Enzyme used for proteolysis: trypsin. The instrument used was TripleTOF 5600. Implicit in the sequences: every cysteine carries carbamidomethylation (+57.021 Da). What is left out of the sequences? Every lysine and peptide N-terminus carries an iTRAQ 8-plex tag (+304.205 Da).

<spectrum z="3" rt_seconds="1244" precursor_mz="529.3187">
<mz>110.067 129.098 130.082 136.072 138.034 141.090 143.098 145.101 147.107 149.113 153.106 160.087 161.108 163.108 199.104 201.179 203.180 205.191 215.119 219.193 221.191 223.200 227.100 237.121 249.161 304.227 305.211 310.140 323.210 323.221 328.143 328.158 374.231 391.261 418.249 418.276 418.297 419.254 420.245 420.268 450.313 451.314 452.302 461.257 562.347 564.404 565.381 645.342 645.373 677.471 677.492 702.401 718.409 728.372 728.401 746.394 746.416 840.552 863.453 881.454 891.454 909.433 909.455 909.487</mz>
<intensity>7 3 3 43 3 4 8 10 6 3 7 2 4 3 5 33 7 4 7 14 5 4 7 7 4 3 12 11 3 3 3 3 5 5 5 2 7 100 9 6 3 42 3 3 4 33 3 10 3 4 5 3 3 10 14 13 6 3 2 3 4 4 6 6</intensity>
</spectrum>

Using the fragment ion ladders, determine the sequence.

Precursor m/z 529.3187, charge 3+, neutral mass 1584.934 Da.

y series from the C-terminal end, starting value H2O + H+ (19.018):
y1 451.314: +432.296 = K(+304.21)
y2 564.404: +113.090 = L/I
y3 677.492: +113.088 = L/I
y4 840.552: +163.060 = Y
Final y -> MH+: 745.39 = a stretch of undetermined residues

With a proton (1.007) as the starting point, the b ladder from the N-terminus reads:
b1 419.254: +418.247 = N with the terminal +304.21
b3 645.342: +226.088 = a gap that could be E + P
b4 746.394: +101.052 = T
b5 909.455: +163.061 = Y
Delta mass, final b ion to full peptide (MH+ minus water): 658.48 = a stretch of undetermined residues

These steps get as far as N{226.088}TYLLK, leaving the gaps open. Leu and Ile weigh the same, so both are written L.

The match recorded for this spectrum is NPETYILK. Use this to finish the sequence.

PE weighs 226.095, for the gap of 226.088.
The peptide's calculated mass is 1584.934 Da.

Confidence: almost certain, 99%
Peak assignments: 227.10 PE internal, 305.21 intact tag, 391.26 a1, 419.25 b1, 451.31 y1, 564.40 y2, 645.34 b3, 677.49 y3, 728.40 b4-18, 746.39 b4, 840.55 y4, 891.45 b5-18, 909.46 b5